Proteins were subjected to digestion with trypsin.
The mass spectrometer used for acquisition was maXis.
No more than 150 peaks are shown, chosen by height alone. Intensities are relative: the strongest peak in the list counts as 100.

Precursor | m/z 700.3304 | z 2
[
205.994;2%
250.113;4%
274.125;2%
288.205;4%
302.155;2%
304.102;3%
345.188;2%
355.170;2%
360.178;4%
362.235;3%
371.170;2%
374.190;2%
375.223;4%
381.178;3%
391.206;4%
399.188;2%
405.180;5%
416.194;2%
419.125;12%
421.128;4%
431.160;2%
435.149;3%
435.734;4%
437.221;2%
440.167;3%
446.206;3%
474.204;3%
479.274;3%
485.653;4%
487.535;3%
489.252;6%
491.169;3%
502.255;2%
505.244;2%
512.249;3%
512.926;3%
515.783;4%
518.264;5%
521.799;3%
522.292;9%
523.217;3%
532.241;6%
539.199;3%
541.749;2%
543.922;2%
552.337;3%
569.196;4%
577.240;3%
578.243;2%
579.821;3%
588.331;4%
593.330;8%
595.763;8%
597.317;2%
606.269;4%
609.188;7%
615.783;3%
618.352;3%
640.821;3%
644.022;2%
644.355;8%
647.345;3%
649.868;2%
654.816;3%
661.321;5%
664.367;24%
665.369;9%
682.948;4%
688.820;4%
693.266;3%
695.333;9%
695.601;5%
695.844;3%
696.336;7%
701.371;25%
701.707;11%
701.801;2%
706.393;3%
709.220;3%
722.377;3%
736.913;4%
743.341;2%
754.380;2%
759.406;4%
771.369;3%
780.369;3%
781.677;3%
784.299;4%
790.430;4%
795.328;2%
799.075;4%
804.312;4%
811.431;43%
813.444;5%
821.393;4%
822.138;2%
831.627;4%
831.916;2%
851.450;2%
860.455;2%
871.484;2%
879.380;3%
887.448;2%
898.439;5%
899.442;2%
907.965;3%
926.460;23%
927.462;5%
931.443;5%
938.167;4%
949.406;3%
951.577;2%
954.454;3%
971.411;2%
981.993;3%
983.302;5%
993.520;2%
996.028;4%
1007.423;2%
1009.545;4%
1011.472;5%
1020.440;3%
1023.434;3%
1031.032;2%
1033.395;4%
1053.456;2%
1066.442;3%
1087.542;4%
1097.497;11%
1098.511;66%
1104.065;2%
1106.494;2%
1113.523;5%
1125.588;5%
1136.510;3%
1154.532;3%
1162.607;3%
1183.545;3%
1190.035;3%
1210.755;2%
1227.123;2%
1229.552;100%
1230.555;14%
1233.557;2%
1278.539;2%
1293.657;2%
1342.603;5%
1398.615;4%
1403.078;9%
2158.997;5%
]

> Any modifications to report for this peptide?
Yes; carbamidomethylation on D4.

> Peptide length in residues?
Residues: 12.

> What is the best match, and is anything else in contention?
AVMD(cam)DFAAFVEK
ID confidence: 90%
Other candidates: none close

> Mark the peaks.
b3 302.16; y3 375.22; internal DFAA 405.18; internal MD(cam)D 419.13; internal D(cam)DF 435.15; internal FAAF 437.22; a4 446.21; b4 474.20; y4 522.29; y5 593.33; y10-H2O^2 606.27; y6-NH3 647.35; y6 664.37; y6 isotope 665.37; y7 811.43; y8 926.46; y8 isotope 927.46; b9-H2O 1007.42; y9 1098.51; b10-H2O 1106.49; y10 1229.55; y10 isotope 1230.56

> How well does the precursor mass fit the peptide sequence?
The mass error is -1.9 ppm, as the calculated m/z is 700.3318.

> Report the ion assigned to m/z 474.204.
The m/z 474.204 peak is b4, meaning the first 4 residues (AVMD), charge 1+.